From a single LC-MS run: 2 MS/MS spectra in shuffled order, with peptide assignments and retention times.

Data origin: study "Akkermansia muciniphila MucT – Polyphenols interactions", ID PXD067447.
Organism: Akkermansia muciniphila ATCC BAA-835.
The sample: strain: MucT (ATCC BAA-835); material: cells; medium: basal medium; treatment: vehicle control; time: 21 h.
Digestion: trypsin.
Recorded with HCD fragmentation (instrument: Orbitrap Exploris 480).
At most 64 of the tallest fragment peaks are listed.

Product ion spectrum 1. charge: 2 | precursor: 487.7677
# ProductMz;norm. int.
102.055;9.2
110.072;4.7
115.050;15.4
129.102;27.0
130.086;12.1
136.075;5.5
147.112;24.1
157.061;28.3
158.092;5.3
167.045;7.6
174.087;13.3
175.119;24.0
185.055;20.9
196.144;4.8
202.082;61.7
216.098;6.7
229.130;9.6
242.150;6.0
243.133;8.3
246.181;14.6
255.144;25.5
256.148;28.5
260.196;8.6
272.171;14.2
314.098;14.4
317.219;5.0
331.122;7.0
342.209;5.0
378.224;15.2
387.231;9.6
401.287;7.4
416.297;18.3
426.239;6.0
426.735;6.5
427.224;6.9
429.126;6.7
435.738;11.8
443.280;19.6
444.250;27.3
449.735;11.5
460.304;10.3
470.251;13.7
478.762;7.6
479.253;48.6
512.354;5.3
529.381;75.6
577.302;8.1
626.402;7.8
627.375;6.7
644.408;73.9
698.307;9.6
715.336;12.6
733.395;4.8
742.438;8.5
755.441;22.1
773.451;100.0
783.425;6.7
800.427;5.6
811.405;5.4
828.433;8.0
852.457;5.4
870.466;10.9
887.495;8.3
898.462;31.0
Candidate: SNEDLRLK, firm
Fragment ions: y(1) = 147.112, y(2) = 260.196, y(3) = 416.297, y(4) = 529.381, y(5) = 644.408, y(6) = 773.451, y(6)^2 = 387.231, y(7) = 887.495, y(7)^2 = 444.250, b(2) = 202.082, b(3) = 331.122, b(6) = 715.336, y(1)-H2O = 129.102, y(1)-NH3 = 130.086, y(4)-NH3 = 512.354, y(5)-H2O = 626.402, y(6)-H2O = 755.441, y(6)-H2O^2 = 378.224, y(7)-NH3 = 870.466, y(7)-NH3^2 = 435.738, b(2)-NH3 = 185.055, b(3)-NH3 = 314.098, b(4)-NH3 = 429.126, b(6)-NH3 = 698.307, a(2) = 174.087, p-H2O^2 = 478.762, p-NH3^2 = 479.253, imm. E = 102.055
Eluted at 17.0 min

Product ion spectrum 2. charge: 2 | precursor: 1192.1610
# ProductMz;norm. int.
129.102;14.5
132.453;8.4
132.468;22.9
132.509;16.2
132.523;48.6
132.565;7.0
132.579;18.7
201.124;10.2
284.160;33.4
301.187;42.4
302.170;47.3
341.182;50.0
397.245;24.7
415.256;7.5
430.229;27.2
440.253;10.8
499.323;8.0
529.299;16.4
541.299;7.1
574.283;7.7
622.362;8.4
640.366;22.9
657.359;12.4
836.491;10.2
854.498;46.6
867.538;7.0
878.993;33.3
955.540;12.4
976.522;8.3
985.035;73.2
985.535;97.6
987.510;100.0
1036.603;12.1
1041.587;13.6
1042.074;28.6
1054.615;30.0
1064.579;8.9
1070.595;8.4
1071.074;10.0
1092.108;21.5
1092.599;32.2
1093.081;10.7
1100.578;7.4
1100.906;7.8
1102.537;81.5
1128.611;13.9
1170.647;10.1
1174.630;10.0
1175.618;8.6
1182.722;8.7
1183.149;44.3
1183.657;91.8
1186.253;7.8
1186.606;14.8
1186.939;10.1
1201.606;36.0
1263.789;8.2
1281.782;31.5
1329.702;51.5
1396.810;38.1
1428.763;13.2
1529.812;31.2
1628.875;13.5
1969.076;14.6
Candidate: SITLPDKVTVKVN[Deamidated]GSSVQVEGPK, firm
Fragment ions: y(3) = 301.187, y(4) = 430.229, y(5) = 529.299, y(6) = 657.359, y(10) = 987.510, y(11) = 1102.537, y(12) = 1201.606, y(13) = 1329.702, y(14) = 1428.763, y(15) = 1529.812, y(16) = 1628.875, y(17)^2 = 878.993, y(19) = 1969.076, y(19)^2 = 985.035, y(20)^2 = 1041.587, y(21)^2 = 1092.108, b(2) = 201.124, b(3) = 302.170, b(4) = 415.256, b(8) = 854.498, b(9) = 955.540, b(10) = 1054.615, b(11) = 1182.722, b(12) = 1281.782, b(13) = 1396.810, b(20)^2 = 1042.074, b(21)^2 = 1070.595, y(1)-H2O = 129.102, y(19)-NH3^2 = 976.522, b(3)-H2O = 284.160, b(4)-H2O = 397.245, b(8)-H2O = 836.491, b(10)-H2O = 1036.603, b(12)-H2O = 1263.789, p-H2O^2 = 1183.149, p-NH3^2 = 1183.657, int(PDK) = 341.182, int(PDKV) = 440.253, int(PDKVT) = 541.299, int(PDKVTV) = 640.366, y(19)^2 isotope = 985.535
Eluted at 28.6 min